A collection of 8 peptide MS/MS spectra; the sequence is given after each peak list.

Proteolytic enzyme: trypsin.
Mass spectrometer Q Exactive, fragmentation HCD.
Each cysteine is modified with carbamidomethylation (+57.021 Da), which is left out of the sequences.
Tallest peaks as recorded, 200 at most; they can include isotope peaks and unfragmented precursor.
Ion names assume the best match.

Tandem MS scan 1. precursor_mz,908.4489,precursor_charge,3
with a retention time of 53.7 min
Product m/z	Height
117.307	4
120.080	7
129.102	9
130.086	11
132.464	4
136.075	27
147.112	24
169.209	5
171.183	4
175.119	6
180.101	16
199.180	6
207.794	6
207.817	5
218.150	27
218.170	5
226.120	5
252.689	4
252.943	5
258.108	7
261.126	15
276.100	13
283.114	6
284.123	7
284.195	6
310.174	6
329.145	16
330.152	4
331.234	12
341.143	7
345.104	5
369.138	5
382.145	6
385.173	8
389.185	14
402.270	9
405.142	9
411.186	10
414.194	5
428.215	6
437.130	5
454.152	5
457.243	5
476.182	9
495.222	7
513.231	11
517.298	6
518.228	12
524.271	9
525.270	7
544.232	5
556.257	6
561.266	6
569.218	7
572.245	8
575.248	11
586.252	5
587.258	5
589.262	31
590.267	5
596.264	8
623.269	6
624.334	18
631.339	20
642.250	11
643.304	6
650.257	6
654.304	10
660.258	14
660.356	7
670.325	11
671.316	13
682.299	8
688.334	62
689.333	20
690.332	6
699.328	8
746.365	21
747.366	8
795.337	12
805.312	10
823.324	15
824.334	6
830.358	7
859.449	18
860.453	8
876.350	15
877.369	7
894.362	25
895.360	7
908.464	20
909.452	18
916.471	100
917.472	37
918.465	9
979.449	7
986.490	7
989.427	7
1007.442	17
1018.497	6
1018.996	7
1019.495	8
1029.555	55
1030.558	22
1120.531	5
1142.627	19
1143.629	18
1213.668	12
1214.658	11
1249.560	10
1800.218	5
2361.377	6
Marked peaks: 147.112 -> y1+ +K; 218.150 -> y2+ +A; 331.234 -> y3+ +I; 402.270 -> y4+ +A; 517.298 -> y5+ +D; 631.339 -> y6+ +N; 746.365 -> y7+ +D; 859.449 -> y8+ +L; 916.471 -> y9+ +G; 1029.555 -> y10+ +I; 1142.627 -> y11+ +I; 1213.668 -> y12+ +A; 1018.497 -> y20++; 261.126 -> b2+ +LM[+15.9949]; 389.185 -> b3+ +Q; 518.228 -> b4+ +E; 589.262 -> b5+ +A; 688.334 -> b6+ +V; 129.102 -> y1-H2O+; 130.086 -> y1-NH3+; 624.334 -> b6-CH4SO+; 670.325 -> b6-H2O+; 561.266 -> a5+; 258.108 -> QE internal; 276.100 -> M[+15.9949]Q internal; 284.123 -> PEG internal; 284.195 -> IIG internal; 329.145 -> QEA internal; 345.104 -> DND internal; 382.145 -> AM[+15.9949]Y internal; 385.173 -> PEGT internal; 405.142 -> M[+15.9949]QE internal; 428.215 -> QEAV internal; 476.182 -> M[+15.9949]QEA internal; 513.231 -> PEGTGA internal; 136.075 -> Y immonium; 590.267 -> b5+ iso1; 689.333 -> b6+ iso1; 690.332 -> b6+ iso2; 747.366 -> y7+ iso1; 860.453 -> y8+ iso1; 917.472 -> y9+ iso1; 1018.996 -> y20++ iso1; 1019.495 -> y20++ iso2; 1030.558 -> y10+ iso1; 1143.629 -> y11+ iso1
Rank 1: LM[+15.9949]QEAVPEGTGAM[+15.9949]YAIIGLDNDAIAK - near certain, 99%
Formula: C117H191N29O41S2 | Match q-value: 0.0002

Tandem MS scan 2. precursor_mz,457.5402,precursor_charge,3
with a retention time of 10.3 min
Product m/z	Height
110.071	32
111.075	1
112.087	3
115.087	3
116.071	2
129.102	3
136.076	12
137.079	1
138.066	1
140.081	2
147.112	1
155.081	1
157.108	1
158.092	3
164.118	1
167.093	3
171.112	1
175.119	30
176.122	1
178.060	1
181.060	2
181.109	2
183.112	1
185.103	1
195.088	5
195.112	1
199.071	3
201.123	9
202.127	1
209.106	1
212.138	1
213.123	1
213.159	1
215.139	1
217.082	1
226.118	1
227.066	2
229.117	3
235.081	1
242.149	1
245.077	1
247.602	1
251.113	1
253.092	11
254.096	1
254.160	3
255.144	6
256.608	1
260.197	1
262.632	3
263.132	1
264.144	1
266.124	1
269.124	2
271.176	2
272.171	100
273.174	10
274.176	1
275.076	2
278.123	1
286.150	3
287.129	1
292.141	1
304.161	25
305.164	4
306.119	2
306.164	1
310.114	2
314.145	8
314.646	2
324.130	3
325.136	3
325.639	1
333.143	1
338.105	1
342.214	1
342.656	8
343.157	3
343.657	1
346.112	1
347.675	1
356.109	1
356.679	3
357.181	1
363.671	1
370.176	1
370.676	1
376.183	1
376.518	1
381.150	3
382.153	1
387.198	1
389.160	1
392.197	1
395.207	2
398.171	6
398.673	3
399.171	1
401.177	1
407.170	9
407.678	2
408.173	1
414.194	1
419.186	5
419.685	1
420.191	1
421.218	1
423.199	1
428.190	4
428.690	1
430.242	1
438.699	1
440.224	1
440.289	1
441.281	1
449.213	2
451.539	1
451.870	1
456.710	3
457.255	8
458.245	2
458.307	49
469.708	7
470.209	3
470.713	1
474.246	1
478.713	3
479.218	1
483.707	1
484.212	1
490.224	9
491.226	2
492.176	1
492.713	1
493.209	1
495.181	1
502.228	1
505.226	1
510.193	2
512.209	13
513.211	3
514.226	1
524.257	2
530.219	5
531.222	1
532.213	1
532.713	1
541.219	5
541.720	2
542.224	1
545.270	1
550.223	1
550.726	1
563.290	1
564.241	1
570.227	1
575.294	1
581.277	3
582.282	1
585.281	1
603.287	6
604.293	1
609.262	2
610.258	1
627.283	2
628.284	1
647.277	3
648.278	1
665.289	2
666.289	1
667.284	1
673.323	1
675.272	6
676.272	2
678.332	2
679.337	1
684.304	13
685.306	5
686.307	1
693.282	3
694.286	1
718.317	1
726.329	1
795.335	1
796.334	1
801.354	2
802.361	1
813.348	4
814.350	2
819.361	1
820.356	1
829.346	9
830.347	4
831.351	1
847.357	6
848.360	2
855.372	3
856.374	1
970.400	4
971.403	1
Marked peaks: 175.119 -> y1+ +R; 272.171 -> y2+ +P; 387.198 -> y3+ +D; 524.257 -> y4+ +H; 262.632 -> y4++; 581.277 -> y5+ +G; 678.332 -> y6+ +P; 376.183 -> y9+++ +ERY; 245.077 -> b2+ +ED; 530.219 -> b4+ +ER; 693.282 -> b5+ +Y; 847.357 -> b7+ +PG; 492.713 -> b8++ +H; 550.223 -> b9++ +D; 157.108 -> y1-H2O+; 158.092 -> y1-NH3+; 254.160 -> y2-H2O+; 255.144 -> y2-NH3+; 370.176 -> y3-NH3+; 227.066 -> b2-H2O+; 356.109 -> b3-H2O+; 512.209 -> b4-H2O+; 256.608 -> b4-H2O++; 675.272 -> b5-H2O+; 829.346 -> b7-H2O+; 483.707 -> b8-H2O++; 541.219 -> b9-H2O++; 217.082 -> a2+; 502.228 -> a4+; 665.289 -> a5+; 819.361 -> a7+; 451.539 -> prec-H2O+++; 451.870 -> prec-NH3+++; 155.081 -> PG internal; 167.093 -> GH-CO internal; 195.088 -> GH internal; 253.092 -> HD internal; 286.150 -> ER internal; 292.141 -> PGH internal; 310.114 -> GHD internal; 401.177 -> DER internal; 449.213 -> ERY internal; 474.246 -> RYPG internal; 564.241 -> DERY internal; 110.071 -> H immonium; 112.087 -> R-NH3 immonium; 136.076 -> Y immonium; 111.075 -> H immonium iso1; 137.079 -> Y immonium iso1; 176.122 -> y1+ iso1; 254.096 -> HD internal iso1; 263.132 -> y4++ iso1; 273.174 -> y2+ iso1; 274.176 -> y2+ iso2; 376.518 -> y9+++ iso1; 484.212 -> b8-H2O++ iso1; 493.209 -> b8++ iso1; 513.211 -> b4-H2O+ iso1; 531.222 -> b4+ iso1; 541.720 -> b9-H2O++ iso1; 542.224 -> b9-H2O++ iso2; 550.726 -> b9++ iso1; 582.282 -> y5+ iso1; 666.289 -> a5+ iso1; 676.272 -> b5-H2O+ iso1; 679.337 -> y6+ iso1; 694.286 -> b5+ iso1; 830.347 -> b7-H2O+ iso1; 831.351 -> b7-H2O+ iso2; 848.360 -> b7+ iso1
Rank 1: EDERYPGHDPR - near certain, 99%
Formula: C57H83N19O21 | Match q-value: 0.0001

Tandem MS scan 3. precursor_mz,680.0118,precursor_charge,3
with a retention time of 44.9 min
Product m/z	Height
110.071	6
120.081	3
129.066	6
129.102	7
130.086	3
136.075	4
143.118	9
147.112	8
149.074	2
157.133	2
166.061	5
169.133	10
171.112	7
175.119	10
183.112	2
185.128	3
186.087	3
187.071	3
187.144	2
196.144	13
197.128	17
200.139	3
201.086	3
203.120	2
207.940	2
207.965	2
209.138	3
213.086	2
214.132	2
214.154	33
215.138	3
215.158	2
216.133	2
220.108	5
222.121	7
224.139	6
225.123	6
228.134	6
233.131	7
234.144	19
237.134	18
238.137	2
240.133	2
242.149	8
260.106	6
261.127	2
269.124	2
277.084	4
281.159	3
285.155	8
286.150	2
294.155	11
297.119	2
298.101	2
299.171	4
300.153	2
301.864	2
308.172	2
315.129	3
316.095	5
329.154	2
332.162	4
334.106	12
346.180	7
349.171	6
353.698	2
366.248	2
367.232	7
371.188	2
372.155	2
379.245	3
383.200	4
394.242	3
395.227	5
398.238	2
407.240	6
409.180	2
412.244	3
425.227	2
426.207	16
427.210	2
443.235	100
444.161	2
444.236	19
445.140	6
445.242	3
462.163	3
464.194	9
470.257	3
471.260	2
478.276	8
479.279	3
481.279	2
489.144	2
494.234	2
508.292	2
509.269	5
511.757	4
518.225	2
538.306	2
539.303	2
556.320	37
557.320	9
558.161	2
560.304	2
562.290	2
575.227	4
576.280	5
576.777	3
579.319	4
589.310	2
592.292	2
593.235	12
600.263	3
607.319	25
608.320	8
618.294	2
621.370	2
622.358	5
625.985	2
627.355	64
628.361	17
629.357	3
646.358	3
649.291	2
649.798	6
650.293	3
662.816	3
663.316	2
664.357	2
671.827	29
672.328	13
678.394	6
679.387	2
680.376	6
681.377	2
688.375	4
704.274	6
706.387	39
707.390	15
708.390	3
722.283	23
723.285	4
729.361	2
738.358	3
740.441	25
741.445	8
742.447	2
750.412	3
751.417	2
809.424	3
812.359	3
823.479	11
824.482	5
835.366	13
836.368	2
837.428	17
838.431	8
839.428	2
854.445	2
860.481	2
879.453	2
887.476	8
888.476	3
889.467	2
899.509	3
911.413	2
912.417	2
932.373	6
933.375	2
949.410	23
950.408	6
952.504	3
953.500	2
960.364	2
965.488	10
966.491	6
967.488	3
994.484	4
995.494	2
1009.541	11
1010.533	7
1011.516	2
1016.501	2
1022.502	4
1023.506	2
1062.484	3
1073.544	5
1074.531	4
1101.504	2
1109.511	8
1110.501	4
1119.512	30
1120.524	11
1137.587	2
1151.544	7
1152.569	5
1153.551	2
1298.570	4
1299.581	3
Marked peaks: 175.119 -> y1+ +R; 346.180 -> y3+ +GN; 443.235 -> y4+ +P; 222.121 -> y4++; 556.320 -> y5+ +L; 627.355 -> y6+ +A; 740.441 -> y7+ +I; 887.476 -> y8+ +M[+15.9949]; 1073.544 -> y10+ +GE; 237.134 -> b2+ +VH; 294.155 -> b3+ +G; 407.240 -> b4+ +L; 478.276 -> b5+ +A; 607.319 -> b6+ +E; 706.387 -> b7+ +V; 353.698 -> b7++; 837.428 -> b8+ +M; 965.488 -> b9+ +Q; 1022.502 -> b10+ +G; 511.757 -> b10++; 1151.544 -> b11+ +E; 576.280 -> b11++; 649.798 -> b12++ +M[+15.9949]; 329.154 -> y3-NH3+; 425.227 -> y4-H2O+; 426.207 -> y4-NH3+; 823.479 -> y8-CH4SO+; 1009.541 -> y10-CH4SO+; 592.292 -> y11-H2O++; 589.310 -> b6-H2O+; 688.375 -> b7-H2O+; 209.138 -> a2+; 379.245 -> a4+; 678.394 -> a7+; 143.118 -> GL-CO internal; 157.133 -> LA-CO internal; 171.112 -> GL internal; 185.128 -> LA internal; 186.087 -> QG internal; 187.071 -> GE internal; 201.086 -> AE internal; 233.131 -> M[+15.9949]I-CO internal; 242.149 -> GLA internal; 260.106 -> MQ internal; 261.127 -> M[+15.9949]I internal; 269.124 -> PGN internal; 277.084 -> EM[+15.9949] internal; 297.119 -> QGE-H2O internal; 300.153 -> AEV internal; 308.172 -> HGL internal; 315.129 -> QGE internal; 316.095 -> GEM[+15.9949]-H2O internal; 332.162 -> M[+15.9949]IA internal; 334.106 -> GEM[+15.9949] internal; 462.163 -> QGEM[+15.9949] internal; 110.071 -> H immonium; 238.137 -> b2+ iso1; 427.210 -> y4-NH3+ iso1; 444.236 -> y4+ iso1; 445.242 -> y4+ iso2; 479.279 -> b5+ iso1; 557.320 -> y5+ iso1; 576.777 -> b11++ iso1; 608.320 -> b6+ iso1; 628.361 -> y6+ iso1; 650.293 -> b12++ iso1; 707.390 -> b7+ iso1; 708.390 -> b7+ iso2; 741.445 -> y7+ iso1; 742.447 -> y7+ iso2; 824.482 -> y8-CH4SO+ iso1; 838.431 -> b8+ iso1; 839.428 -> b8+ iso2; 888.476 -> y8+ iso1; 966.491 -> b9+ iso1; 967.488 -> b9+ iso2; 1023.506 -> b10+ iso1
Rank 1: VHGLAEVMQGEM[+15.9949]IALPGNR - near certain, 99%
Formula: C86H144N26O27S2 | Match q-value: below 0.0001

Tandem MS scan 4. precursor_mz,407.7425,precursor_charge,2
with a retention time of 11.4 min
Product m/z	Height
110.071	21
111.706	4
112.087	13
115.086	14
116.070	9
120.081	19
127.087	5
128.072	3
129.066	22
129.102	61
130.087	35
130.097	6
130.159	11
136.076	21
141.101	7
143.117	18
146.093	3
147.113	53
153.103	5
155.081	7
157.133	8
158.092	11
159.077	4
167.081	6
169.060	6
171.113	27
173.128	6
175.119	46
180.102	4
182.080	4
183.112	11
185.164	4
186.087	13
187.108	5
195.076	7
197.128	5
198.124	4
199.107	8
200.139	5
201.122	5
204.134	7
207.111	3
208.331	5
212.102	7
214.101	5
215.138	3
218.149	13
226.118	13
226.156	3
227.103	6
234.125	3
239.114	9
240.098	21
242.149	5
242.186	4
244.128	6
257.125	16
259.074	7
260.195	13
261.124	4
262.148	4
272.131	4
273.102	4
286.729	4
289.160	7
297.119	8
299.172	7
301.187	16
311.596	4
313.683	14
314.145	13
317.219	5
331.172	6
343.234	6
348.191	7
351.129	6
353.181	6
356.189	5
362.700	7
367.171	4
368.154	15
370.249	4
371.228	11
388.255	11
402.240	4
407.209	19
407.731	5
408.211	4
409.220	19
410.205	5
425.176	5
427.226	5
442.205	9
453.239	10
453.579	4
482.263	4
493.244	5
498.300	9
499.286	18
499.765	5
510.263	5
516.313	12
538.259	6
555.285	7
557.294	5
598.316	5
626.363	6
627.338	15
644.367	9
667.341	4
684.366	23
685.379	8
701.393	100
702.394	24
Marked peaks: 147.113 -> y1+ +K; 260.195 -> y2+ +L; 388.255 -> y3+ +Q; 516.313 -> y4+ +Q; 644.367 -> y5+ +Q; 701.393 -> y6+ +G; 171.113 -> b2+ +LG; 299.172 -> b3+ +Q; 427.226 -> b4+ +Q; 555.285 -> b5+ +Q; 129.102 -> y1-H2O+; 130.087 -> y1-NH3+; 242.186 -> y2-H2O+; 371.228 -> y3-NH3+; 498.300 -> y4-H2O+; 499.286 -> y4-NH3+; 627.338 -> y5-NH3+; 684.366 -> y6-NH3+; 153.103 -> b2-H2O+; 410.205 -> b4-NH3+; 538.259 -> b5-NH3+; 143.117 -> a2+; 314.145 -> GQQ internal; 442.205 -> GQQQ internal; 702.394 -> y6+ iso1
Rank 1: LGQQQLK - near certain, 99%
Formula: C35H63N11O11 | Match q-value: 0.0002

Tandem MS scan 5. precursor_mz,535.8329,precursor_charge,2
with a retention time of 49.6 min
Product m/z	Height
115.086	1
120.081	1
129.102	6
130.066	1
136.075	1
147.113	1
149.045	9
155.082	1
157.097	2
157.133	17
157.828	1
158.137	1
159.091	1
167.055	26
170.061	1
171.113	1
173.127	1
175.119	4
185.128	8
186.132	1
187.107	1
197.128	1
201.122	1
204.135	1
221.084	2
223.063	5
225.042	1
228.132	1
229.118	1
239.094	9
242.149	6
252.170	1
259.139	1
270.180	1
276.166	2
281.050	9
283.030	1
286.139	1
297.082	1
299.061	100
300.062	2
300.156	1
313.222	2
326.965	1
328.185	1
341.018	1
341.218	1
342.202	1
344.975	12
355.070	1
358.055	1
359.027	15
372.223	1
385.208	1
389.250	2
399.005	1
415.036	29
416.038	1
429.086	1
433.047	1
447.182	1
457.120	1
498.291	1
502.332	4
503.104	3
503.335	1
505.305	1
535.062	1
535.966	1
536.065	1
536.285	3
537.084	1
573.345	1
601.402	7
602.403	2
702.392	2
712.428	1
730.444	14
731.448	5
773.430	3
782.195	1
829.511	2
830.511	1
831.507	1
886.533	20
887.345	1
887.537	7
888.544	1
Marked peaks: 175.119 -> y1+ +R; 276.166 -> y2+ +T; 389.250 -> y3+ +L; 502.332 -> y4+ +L; 601.402 -> y5+ +V; 730.444 -> y6+ +E; 829.511 -> y7+ +V; 886.533 -> y8+ +G; 185.128 -> b2+ +AL; 242.149 -> b3+ +G; 341.218 -> b4+ +V; 259.139 -> y2-NH3+; 372.223 -> y3-NH3+; 712.428 -> y6-H2O+; 157.133 -> a2+; 313.222 -> a4+; 270.180 -> LGV internal; 286.139 -> GVE internal; 328.185 -> VEV internal; 342.202 -> EVL internal; 385.208 -> GVEV internal; 158.137 -> a2+ iso1; 186.132 -> b2+ iso1; 503.335 -> y4+ iso1; 602.403 -> y5+ iso1; 731.448 -> y6+ iso1; 830.511 -> y7+ iso1; 831.507 -> y7+ iso2; 887.537 -> y8+ iso1; 888.544 -> y8+ iso2
Rank 1: ALGVEVLLTR - near certain, 99%
Formula: C48H87N13O14 | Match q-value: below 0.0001

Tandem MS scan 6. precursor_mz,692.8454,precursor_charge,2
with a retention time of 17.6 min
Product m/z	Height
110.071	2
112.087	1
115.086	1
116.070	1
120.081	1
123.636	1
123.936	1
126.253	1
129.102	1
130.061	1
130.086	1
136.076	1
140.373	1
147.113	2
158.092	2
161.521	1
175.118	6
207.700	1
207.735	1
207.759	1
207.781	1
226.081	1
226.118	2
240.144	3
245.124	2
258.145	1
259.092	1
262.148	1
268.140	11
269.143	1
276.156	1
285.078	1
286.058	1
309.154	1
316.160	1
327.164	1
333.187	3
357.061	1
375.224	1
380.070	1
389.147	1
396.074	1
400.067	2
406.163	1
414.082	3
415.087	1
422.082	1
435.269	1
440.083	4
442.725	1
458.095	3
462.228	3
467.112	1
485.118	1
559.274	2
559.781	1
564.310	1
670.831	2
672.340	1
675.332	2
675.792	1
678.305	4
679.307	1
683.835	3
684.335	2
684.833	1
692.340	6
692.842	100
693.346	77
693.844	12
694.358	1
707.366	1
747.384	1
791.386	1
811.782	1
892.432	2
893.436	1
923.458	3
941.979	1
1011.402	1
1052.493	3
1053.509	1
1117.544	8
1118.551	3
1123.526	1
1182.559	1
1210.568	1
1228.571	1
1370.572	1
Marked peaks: 175.118 -> y1+ +R; 262.148 -> y2+ +S; 333.187 -> y3+ +A; 462.228 -> y4+ +E; 678.305 -> y6+ +SE; 791.386 -> y7+ +L; 892.432 -> y8+ +T; 1117.544 -> y10+ +PQ; 559.274 -> y10++; 268.140 -> b2+ +[-17.0265]-QR; 923.458 -> b8+; 1052.493 -> b9+ +E; 1123.526 -> b10+ +A; 1210.568 -> b11+ +S; 158.092 -> y1-NH3+; 245.124 -> y2-NH3+; 316.160 -> y3-NH3+; 240.144 -> a2+; 683.835 -> prec-H2O++; 692.842 -> prec++; 226.118 -> PQ internal; 259.092 -> EE internal; 309.154 -> PQT-H2O internal; 327.164 -> PQT internal; 112.087 -> R-NH3 immonium; 269.143 -> b2+ iso1; 679.307 -> y6+ iso1; 684.335 -> prec-H2O++ iso1; 684.833 -> prec-H2O++ iso2; 693.346 -> prec++ iso1; 693.844 -> prec++ iso2; 893.436 -> y8+ iso1; 1118.551 -> y10+ iso1
Rank 1: [-17.0265]-QRPQTLSEEASR - near certain, 99%
Formula: C56H93N19O22 | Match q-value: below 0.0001

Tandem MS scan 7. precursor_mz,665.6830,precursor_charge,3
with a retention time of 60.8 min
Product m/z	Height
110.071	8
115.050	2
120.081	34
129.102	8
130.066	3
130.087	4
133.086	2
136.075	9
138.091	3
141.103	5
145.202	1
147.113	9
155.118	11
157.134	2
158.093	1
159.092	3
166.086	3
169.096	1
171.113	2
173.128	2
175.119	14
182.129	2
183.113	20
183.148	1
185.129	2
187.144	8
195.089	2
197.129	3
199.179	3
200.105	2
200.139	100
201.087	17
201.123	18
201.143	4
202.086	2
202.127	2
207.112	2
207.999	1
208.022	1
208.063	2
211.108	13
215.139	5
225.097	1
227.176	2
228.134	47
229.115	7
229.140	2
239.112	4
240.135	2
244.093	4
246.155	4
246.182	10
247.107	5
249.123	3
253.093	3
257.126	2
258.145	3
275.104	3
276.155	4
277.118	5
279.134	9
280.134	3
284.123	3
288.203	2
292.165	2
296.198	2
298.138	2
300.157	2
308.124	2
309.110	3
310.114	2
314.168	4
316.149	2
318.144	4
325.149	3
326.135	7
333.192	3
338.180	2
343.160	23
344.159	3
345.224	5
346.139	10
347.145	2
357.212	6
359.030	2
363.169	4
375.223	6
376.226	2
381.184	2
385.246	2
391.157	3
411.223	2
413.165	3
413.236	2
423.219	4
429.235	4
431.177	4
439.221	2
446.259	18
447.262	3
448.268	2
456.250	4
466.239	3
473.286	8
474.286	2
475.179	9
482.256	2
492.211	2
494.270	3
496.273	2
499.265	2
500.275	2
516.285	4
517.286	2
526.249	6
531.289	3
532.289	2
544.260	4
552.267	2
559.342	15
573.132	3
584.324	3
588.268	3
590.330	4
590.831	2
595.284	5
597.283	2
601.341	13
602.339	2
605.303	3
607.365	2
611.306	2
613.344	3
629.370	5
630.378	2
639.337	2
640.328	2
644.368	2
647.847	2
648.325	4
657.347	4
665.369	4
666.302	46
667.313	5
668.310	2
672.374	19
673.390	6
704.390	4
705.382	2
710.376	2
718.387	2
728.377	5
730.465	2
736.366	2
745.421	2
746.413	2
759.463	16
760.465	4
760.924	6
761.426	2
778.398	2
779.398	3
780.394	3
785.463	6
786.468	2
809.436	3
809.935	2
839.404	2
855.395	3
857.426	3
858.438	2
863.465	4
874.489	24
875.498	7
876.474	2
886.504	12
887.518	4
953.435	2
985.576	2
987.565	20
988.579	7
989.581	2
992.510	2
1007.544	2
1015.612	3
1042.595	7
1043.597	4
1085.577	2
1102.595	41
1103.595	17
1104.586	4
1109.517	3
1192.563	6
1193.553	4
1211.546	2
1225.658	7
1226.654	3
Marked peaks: 175.119 -> y1+ +R; 246.155 -> y2+ +A; 345.224 -> y3+ +V; 473.286 -> y4+ +Q; 601.341 -> y5+ +Q; 672.374 -> y6+ +A; 785.463 -> y7+ +L; 886.504 -> y8+ +T; 985.576 -> y9+ +V; 1042.595 -> y10+ +G; 590.330 -> y11++ +H; 647.847 -> y12++ +D; 704.390 -> y13++ +I; 760.924 -> y14++ +I; 275.104 -> b2+ +[-17.0265]-QY; 346.139 -> b3+ +A; 475.179 -> b4+ +E; 588.268 -> b5+ +I; 953.435 -> b8+ +IDH; 1109.517 -> b10+ +GV; 158.093 -> y1-NH3+; 456.250 -> y4-NH3+; 584.324 -> y5-NH3+; 639.337 -> y12-NH3++; 1192.563 -> b11-H2O+; 597.283 -> b11-NH3++; 247.107 -> a2+; 318.144 -> a3+; 110.071 -> H immonium; 136.075 -> Y immonium; 347.145 -> b3+ iso1; 474.286 -> y4+ iso1; 590.831 -> y11++ iso1; 602.339 -> y5+ iso1; 761.426 -> y14++ iso1; 786.468 -> y7+ iso1; 1043.597 -> y10+ iso1
Rank 1: [-17.0265]-QYAEIIDHGVTLAQQVAR - near certain, 99%
Formula: C88H139N25O28 | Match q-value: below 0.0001

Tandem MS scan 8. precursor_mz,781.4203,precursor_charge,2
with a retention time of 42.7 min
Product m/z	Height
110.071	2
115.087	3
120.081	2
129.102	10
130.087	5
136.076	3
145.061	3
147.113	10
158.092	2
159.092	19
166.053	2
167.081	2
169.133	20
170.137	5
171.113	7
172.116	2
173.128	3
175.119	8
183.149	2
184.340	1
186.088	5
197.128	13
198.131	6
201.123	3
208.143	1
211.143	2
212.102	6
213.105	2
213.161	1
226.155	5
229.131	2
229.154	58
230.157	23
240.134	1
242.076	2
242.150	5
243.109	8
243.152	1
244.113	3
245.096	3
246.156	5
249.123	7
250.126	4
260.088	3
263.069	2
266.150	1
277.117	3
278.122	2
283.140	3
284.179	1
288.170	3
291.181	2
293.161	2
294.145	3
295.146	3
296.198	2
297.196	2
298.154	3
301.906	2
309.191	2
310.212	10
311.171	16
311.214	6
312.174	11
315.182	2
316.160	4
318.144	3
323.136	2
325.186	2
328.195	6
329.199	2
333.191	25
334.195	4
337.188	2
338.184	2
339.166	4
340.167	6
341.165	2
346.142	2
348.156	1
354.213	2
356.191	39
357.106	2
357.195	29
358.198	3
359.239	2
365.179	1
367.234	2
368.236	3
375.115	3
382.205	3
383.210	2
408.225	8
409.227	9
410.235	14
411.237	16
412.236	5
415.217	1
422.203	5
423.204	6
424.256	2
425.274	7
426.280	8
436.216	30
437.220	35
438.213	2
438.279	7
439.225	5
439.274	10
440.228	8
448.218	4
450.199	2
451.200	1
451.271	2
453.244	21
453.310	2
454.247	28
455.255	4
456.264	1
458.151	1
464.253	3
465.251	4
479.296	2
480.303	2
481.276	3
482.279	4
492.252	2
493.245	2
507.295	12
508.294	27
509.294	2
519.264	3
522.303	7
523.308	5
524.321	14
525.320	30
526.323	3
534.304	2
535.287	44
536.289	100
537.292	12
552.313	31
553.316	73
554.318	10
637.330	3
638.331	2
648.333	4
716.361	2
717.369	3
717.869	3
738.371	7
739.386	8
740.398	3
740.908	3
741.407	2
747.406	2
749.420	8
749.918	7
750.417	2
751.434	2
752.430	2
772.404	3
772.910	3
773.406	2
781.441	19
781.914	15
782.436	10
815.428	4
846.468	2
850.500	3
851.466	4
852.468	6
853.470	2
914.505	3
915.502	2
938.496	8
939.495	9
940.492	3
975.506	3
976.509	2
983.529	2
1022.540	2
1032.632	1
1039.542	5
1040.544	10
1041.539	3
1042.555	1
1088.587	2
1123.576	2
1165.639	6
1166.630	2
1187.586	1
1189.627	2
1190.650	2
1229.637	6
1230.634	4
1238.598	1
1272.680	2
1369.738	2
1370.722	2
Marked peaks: 147.113 -> y1+ +K; 333.191 -> y2+ +W; 448.218 -> y3+ +D; 648.333 -> y5+ +SL; 747.406 -> y6+ +V; 846.468 -> y7+ +V; 975.506 -> y8+ +E; 1088.587 -> y9+ +I; 1189.627 -> y10+ +T; 717.369 -> y12++ +PM[+15.9949]; 226.155 -> b2+ +KP; 716.361 -> b6+; 815.428 -> b7+ +V; 408.225 -> b7++; 914.505 -> b8+ +V; 1229.637 -> b11+ +SLD; 129.102 -> y1-H2O+; 130.087 -> y1-NH3+; 315.182 -> y2-H2O+; 316.160 -> y2-NH3+; 536.289 -> y9-NH3++; 1272.680 -> y11-CH4SO+; 1369.738 -> y12-CH4SO+; 208.143 -> b2-H2O+; 309.191 -> b3-CH4SO+; 410.235 -> b4-CH4SO+; 751.434 -> b7-CH4SO+; 850.500 -> b8-CH4SO+; 983.529 -> b9-H2O+; 1165.639 -> b11-CH4SO+; 749.420 -> prec-CH4SO++; 772.404 -> prec-H2O++; 346.142 -> PM[+15.9949]T internal; 415.217 -> EVVS internal; 159.092 -> W immonium; 334.195 -> y2+ iso1; 717.869 -> y12++ iso1; 749.918 -> prec-CH4SO++ iso1; 750.417 -> prec-CH4SO++ iso2; 752.430 -> b7-CH4SO+ iso1; 772.910 -> prec-H2O++ iso1; 773.406 -> prec-H2O++ iso2; 915.502 -> b8+ iso1; 976.509 -> y8+ iso1; 1230.634 -> b11+ iso1
Rank 1: KPM[+15.9949]TIEVVSLDWK - near certain, 99%
Formula: C71H116N16O21S | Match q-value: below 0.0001